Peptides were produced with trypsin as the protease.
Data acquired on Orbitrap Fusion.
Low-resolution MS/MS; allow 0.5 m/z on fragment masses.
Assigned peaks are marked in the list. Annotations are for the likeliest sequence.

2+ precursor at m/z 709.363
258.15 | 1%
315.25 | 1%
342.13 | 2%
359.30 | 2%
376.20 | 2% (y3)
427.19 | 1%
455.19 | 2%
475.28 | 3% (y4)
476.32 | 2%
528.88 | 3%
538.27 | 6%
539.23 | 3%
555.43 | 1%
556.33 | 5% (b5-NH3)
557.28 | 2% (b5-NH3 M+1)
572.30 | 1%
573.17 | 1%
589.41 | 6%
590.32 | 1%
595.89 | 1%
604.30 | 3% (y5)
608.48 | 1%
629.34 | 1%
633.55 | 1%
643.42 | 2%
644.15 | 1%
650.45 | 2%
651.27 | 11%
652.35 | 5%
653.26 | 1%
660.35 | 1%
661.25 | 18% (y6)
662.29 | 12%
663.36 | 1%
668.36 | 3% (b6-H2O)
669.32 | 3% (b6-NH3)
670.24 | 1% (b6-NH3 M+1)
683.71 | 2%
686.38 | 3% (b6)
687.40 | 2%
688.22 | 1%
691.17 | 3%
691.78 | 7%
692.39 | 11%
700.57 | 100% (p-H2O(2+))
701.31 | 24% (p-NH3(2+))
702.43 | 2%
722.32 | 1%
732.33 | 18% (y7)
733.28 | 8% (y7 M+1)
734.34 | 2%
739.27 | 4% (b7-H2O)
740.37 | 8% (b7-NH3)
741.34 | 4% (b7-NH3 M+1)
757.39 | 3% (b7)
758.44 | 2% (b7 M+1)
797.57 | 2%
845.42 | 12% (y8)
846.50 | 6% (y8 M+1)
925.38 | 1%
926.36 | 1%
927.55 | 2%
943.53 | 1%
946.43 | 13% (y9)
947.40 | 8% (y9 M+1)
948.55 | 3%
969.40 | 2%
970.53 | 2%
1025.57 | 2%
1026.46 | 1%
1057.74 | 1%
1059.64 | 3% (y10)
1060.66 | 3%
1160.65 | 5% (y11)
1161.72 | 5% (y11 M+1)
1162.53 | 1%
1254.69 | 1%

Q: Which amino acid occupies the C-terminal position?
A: Lysine, symbol K.

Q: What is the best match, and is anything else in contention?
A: QETLTLAGEVNDK
Confidence in the match: 99%

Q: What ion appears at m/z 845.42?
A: The ion y8 gives the peak at m/z 845.42; it corresponds to the last 8 residues (LAGEVNDK), charge 1+.

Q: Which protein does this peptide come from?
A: Thioredoxin domain-containing protein (KP509_30G036000, A0A8T2R2K5), residues 78 to 90; the same sequence is also encoded elsewhere (other genes: 1).

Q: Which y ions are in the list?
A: y3, y4, y5, y6, y7, y8, y9, y10 and y11.

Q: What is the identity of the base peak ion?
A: m/z 700.57 = p-H2O(2+); the whole peptide after loss of water.